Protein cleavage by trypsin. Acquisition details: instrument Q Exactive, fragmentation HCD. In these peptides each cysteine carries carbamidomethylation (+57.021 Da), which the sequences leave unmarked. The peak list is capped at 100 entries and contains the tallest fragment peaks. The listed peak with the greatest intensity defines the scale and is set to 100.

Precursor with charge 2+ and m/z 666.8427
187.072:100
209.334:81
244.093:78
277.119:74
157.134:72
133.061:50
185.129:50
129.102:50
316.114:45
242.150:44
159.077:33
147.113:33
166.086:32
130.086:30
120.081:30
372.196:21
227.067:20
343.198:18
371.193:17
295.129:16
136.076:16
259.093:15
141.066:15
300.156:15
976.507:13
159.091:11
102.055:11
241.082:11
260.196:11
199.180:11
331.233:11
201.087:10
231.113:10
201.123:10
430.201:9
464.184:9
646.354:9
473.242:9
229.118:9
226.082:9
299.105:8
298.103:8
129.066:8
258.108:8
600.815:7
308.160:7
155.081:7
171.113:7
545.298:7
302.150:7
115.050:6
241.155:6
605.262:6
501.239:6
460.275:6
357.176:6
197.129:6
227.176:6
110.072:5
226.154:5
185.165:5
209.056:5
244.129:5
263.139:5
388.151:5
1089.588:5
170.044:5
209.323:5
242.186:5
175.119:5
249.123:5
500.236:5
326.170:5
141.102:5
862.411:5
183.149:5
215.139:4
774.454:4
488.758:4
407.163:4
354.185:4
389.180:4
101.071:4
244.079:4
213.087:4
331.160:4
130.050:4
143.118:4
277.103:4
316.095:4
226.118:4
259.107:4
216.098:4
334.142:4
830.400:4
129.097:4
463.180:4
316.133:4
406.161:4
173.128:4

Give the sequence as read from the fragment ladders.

Charge 2+ and m/z 666.8427 put the neutral mass of the precursor at 1331.671 Da.

Start at 19.018 (water plus a proton) and follow the y series from the C-terminus:
y1 147.113: +128.095 = K
y2 260.196: +113.083 = L/I
y3 331.233: +71.037 = A
y4 460.275: +129.042 = E
y5 646.354: +186.079 = W
y6 774.454: +128.100 = K
y8 976.507: +202.053 = a gap (could be D + S, in either order)
y9 1089.588: +113.081 = L/I
End of the y ladder to MH+: 243.09 = a gap (could be D + Q, or E + N, or G + W, in either order)

b series read N-terminus first; origin at a proton (1.007):
b2 244.093: +243.086 = a gap (could be D + Q, or E + N, or G + W, in either order)
b3 357.176: +113.083 = L/I

Partial sequence: <243.086>L<202.053>KWEALK. L stands for leucine or isoleucine, which have the same mass.

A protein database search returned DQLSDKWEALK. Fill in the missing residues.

Gap 243.086 -> DQ (243.086)
Gap 202.053 -> SD (202.059)
The whole peptide comes to 1331.672 Da, against 1331.671 measured.

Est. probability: 0.99
Matched peaks: b2 244.093 | y1-H2O 129.102 | y1 147.113 | y1-NH3 130.086 | b2-NH3 227.067 | y8 976.507 | Imm-W 159.091 | Imm-E 102.055 | y2 260.196 | y3 331.233 | y5 646.354 | b2-H2O 226.082 | y10-NH3++ 600.815 | y9++ 545.298 | y4 460.275 | b3 357.176 | y9 1089.588 | y2-H2O 242.186 | y6 774.454 | y8++ 488.758 | Imm-Q 101.071 | a2 216.098